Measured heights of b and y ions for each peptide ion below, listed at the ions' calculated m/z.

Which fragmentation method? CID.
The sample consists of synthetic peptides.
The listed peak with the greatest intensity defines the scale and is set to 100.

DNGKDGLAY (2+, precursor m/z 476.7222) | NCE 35
182.0812 95 y1
208.1004 1 b4^2+
230.0771 22 b2
253.1183 42 y2
287.0986 3 b3
294.1246 1 b6^2+
350.6667 1 b7^2+
362.1872 1 y7^2+
366.2024 2 y3
386.1852 15 b8^2+
415.1936 2 b4
419.2087 6 y8^2+
423.2238 2 y4
530.2205 3 b5
538.2507 6 y5
587.2420 1 b6
666.3457 7 y6
700.3260 35 b7
723.3672 67 y7
771.3632 100 b8
837.4101 1 y8

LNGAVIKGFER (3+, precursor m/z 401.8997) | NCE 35
175.1190 8 y1
226.1186 1 y3^2+
228.1343 14 b2
254.6293 1 y4^2+
285.1557 1 b3
304.1616 1 y2
318.6768 5 y5^2+
356.1928 1 b4
375.2189 11 y6^2+
377.2345 1 b8^2+
424.7531 36 y7^2+
450.7687 1 b9^2+
451.2299 1 y3
455.2613 1 b5
460.2716 6 y8^2+
488.7823 100 y9^2+
508.2514 7 y4
515.2900 1 b10^2+
545.8038 64 y10^2+
568.3453 1 b6
636.3464 1 y5
696.4403 1 b7
749.4304 1 y6
753.4617 1 b8
848.4988 1 y7
900.5302 1 b9

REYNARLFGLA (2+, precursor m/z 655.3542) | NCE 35
203.1390 7 y2
260.1605 3 y3
286.1510 24 b2
374.2292 4 y7^2+
395.7014 76 b6^2+
407.2289 10 y4
431.2507 9 y8^2+
449.2143 12 b3
452.2434 14 b7^2+
520.3130 6 y5
525.7776 24 b8^2+
554.2883 63 b9^2+
563.2573 55 b4
577.3036 6 y10^2+
610.8304 100 b10^2+
634.2944 44 b5
676.4141 18 y6
747.4512 30 y7
790.3954 12 b6
861.4941 17 y8
903.4796 1 b7
1024.5575 89 y9
1050.5480 1 b8
1107.5695 3 b9
1153.6000 76 y10
1220.6534 1 b10

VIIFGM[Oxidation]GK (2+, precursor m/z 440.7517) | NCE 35
147.1128 1 y1
204.1343 1 y2
213.1598 35 b2
326.2438 11 b3
334.6754 10 y6^2+
351.1697 1 y3
391.2175 1 y7^2+
408.1911 11 y4
473.3122 4 b4
530.3337 1 b5
555.2595 27 y5
668.3436 100 y6
677.3691 1 b6
734.3906 1 b7
781.4277 1 y7

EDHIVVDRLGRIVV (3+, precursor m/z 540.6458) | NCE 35
217.1547 1 y2
245.0768 1 b2
272.1843 1 y5^2+
328.7263 1 y6^2+
330.2387 1 y3
347.1819 1 b6^2+
382.1357 4 b3
404.6954 1 b7^2+
406.7769 22 y7^2+
464.2903 6 y8^2+
482.7460 1 b8^2+
486.3398 3 y4
495.2198 2 b4
513.8246 25 y9^2+
539.2880 1 b9^2+
543.3613 1 y5
563.3588 100 y10^2+
594.2882 1 b5
619.9008 31 y11^2+
645.8493 1 b11^2+
656.4454 3 y6
688.4302 4 y12^2+
693.3566 1 b6
702.3913 1 b12^2+
751.9255 1 b13^2+
808.3835 1 b7
812.5465 1 y7
927.5734 1 y8
964.4847 1 b8
1290.6913 1 b11

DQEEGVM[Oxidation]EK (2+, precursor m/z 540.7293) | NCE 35
244.0928 35 b2
276.1554 7 y2
290.1440 1 y5^2+
373.1354 17 b3
419.1866 1 y7^2+
423.1908 46 y3
483.2159 9 y8^2+
502.1780 25 b4
522.2592 20 y4
559.1995 3 b5
579.2807 71 y5
658.2679 14 b6
708.3232 60 y6
805.3033 6 b7
837.3658 100 y7
934.3458 5 b8
965.4244 1 y8

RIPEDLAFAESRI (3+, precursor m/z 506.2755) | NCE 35
184.1263 1 b3^2+
188.1212 1 y3^2+
252.6425 1 y4^2+
270.1924 1 b2
288.1610 4 y5^2+
288.2030 4 y2
306.1610 1 b5^2+
361.6952 12 y6^2+
362.7030 4 b6^2+
367.2452 1 b3
375.2350 9 y3
397.2138 2 y7^2+
398.2216 10 b7^2+
471.7558 16 b8^2+
496.2878 1 b4
511.2693 1 y9^2+
571.7957 9 b10^2+
575.3148 11 y5
611.3148 1 b5
615.3117 6 b11^2+
624.3170 1 y11^2+
693.3622 100 b12^2+
722.3832 6 y6
724.3988 4 b6
793.4203 3 y7
795.4359 8 b7
906.5043 1 y8
942.5043 1 b8
1013.5414 1 b9